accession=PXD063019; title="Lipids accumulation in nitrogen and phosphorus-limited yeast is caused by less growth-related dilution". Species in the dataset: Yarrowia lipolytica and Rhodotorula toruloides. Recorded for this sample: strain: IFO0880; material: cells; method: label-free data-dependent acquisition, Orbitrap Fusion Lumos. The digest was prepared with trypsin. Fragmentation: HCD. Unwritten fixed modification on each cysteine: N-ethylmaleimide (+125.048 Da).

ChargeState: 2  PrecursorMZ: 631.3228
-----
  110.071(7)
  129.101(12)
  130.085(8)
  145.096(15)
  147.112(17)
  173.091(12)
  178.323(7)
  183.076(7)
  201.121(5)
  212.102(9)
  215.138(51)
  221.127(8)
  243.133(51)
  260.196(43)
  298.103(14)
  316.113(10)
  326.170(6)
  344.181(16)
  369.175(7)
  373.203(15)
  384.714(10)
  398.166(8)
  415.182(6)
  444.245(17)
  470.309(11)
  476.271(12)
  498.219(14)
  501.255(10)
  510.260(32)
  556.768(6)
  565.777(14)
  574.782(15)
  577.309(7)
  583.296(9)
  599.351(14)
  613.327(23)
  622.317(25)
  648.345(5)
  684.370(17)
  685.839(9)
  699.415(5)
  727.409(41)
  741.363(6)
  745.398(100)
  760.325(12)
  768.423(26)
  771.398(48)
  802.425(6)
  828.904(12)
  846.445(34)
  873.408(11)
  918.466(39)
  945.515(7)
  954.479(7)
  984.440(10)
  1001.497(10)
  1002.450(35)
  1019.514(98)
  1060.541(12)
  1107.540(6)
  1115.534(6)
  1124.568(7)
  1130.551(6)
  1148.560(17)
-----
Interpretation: LETFSAHTDLK (very strong, 99%)
Modifications: none
Theoretical neutral mass: 1260.6350 Da
Precursor error: -3.1 ppm
Bonds covered: 9 of 10
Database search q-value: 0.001
From protein: 3-isopropylmalate dehydrogenase (FGENESH: predicted gene_5.120, A0A0K3CAD4)
Neutral mass: 1260.631 Da
Specificity: one end was not made by the enzyme
Order not shown by the fragments: T8-D9
Peak identities:
ion	m/z
y1	147.11
y2	260.20
y4	476.27
y5	613.33
y6	684.37
y7	771.40
y8	918.47
y9	1019.51
y9++	510.26
y10	1148.56
y10++	574.78
b2	243.13
b3	344.18
b9	1002.45
b10	1115.53
y1-H2O	129.10
y1-NH3	130.09
y9-H2O	1001.50
y9-H2O++	501.26
y10-H2O	1130.55
y10-H2O++	565.78
b3-H2O	326.17
b9-H2O	984.44
a2	215.14
parent-H2O++	622.32
imm H	110.07